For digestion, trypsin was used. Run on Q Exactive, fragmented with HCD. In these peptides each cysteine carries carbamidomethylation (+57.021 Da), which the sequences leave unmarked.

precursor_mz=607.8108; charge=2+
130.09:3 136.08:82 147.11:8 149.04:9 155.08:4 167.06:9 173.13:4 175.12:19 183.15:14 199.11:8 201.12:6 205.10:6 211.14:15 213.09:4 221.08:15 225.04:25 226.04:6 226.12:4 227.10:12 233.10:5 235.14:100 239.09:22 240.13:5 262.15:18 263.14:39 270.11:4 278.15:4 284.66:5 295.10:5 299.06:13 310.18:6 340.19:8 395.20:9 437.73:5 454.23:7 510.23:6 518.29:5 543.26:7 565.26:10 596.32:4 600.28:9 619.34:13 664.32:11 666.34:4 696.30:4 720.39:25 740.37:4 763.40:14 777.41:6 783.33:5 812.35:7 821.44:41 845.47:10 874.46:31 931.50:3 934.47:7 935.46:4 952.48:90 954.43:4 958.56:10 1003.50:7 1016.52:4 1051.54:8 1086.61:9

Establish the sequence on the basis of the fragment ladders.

The precursor appears at m/z 607.8108 with charge 2+; its neutral mass is 1213.607 Da.

y series, reading in from the C-terminus, initial value water plus a proton (19.018):
y1 175.12: +156.10 = R
y? 518.29: +343.17 = a gap, left open
y? 619.34: +101.05 = T
y? 720.39: +101.05 = T
y? 821.44: +101.05 = T
y? 952.48: +131.04 = M
y? 1051.54: +99.06 = V
The last y ion falls 163.07 short of MH+, which corresponds to Y

Partial sequence: YVMTTT<gap 343.17>R.

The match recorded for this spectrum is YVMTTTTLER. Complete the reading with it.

Gap 343.17 -> TLE (343.174)
The peptide's calculated mass is 1213.601 Da.

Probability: 99%
Annotation: 235.14 is a2, 952.48 is y8, 136.08 is Imm-Y, 821.44 is y7, 263.14 is b2, 720.39 is y6, 175.12 is y1, 619.34 is y5, 1051.54 is y9, 934.47 is y8-H2O, 310.18 is y5++, 205.10 is int. MT-CO, 233.10 is int. MT, 518.29 is y4, 935.46 is y8-NH3
Further peaks fit a co-eluting peptide: LPEPIVSTDSR [z=2] - 211.14 is b2, 262.15 is y2, 340.19 is b3, 565.26 is y5, 664.32 is y6, 777.41 is y7, 874.46 is y8, 1003.50 is y9